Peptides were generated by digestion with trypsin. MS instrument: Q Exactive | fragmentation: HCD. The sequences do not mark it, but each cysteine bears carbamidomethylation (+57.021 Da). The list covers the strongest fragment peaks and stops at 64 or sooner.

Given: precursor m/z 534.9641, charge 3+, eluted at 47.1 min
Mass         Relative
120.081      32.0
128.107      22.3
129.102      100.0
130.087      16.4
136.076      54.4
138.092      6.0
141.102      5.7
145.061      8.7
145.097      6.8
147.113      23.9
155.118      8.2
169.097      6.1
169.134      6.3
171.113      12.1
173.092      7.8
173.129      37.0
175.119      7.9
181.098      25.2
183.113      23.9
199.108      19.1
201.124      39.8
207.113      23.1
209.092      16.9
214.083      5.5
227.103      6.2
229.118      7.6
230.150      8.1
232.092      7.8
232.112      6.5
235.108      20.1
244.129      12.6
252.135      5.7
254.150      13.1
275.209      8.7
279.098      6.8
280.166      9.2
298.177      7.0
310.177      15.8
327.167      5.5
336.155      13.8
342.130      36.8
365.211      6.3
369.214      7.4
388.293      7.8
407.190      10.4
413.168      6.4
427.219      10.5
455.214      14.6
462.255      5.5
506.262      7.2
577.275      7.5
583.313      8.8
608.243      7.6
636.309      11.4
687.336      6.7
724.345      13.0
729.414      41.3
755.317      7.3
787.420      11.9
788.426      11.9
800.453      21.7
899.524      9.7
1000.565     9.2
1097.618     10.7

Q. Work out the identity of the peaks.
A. 147.113 -> y1 +K, 275.209 -> y2 +K, 388.293 -> y3 +L, 729.414 -> y6 +PED, 365.211 -> y6^2, 800.453 -> y7 +A, 899.524 -> y8 +V, 1000.565 -> y9 +T, 1097.618 -> y10 +P, 201.124 -> b2 +VT, 506.262 -> b5 +AYA, 129.102 -> y1-H2O, 130.087 -> y1-NH3, 183.113 -> b2-H2O, 254.150 -> b3-H2O, 173.129 -> a2, 280.166 -> internal PTV-H2O, 298.177 -> internal PTV, 336.155 -> internal TAY, 342.130 -> internal PED, 369.214 -> internal APTV, 407.190 -> internal TAYA, 413.168 -> internal APED, 455.214 -> internal PEDL, 583.313 -> internal PEDLK, 136.076 -> immonium Y

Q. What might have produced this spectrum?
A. VTAYAPTVAPEDLKK
Confidence: confident, 99%

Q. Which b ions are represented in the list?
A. b2 and b5.

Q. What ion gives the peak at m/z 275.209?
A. The annotation at m/z 275.209 is y2, which stands for the last 2 residues (KK), charge 1+.